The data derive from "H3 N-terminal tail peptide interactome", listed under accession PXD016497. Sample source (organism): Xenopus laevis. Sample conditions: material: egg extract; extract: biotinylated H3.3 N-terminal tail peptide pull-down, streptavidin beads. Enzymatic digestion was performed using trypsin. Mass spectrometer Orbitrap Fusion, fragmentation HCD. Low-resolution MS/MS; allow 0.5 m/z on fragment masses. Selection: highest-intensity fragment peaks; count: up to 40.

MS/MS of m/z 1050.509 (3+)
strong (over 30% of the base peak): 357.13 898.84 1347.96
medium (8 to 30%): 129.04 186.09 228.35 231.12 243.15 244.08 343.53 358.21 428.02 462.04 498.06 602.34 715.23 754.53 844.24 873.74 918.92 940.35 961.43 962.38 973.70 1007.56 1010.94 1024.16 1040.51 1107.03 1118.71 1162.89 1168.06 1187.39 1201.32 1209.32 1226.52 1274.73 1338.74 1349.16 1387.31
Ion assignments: 129.04 is y(1)-H2O; 186.09 is y(2)-H2O; 243.15 is b(2); 357.13 is b(3); 358.21 is b(3) 13C; 462.04 is y(5); 898.84 is y(26)³⁺; 940.35 is b(17)²⁺; 962.38 is y(19)²⁺; 1010.94 is b(19)²⁺; 1118.71 is y(22)²⁺; 1168.06 is y(23)²⁺; 1338.74 is y(26)-H2O²⁺; 1347.96 is y(26)²⁺
Assignment: IENVPFDVTVLHQSPAMAAQHGMVDNGSGK - very likely, 90%
PTMs: none
Calculated mass: 3148.5070 Da
Explained intensity: 53%
Cleavages seen: 9 of 29
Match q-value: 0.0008
Observed mass: 3148.505 Da
Order taken from the database: I1-E2, P5-D7, T9-L11, H12-M17, Q20-D25, N26-K30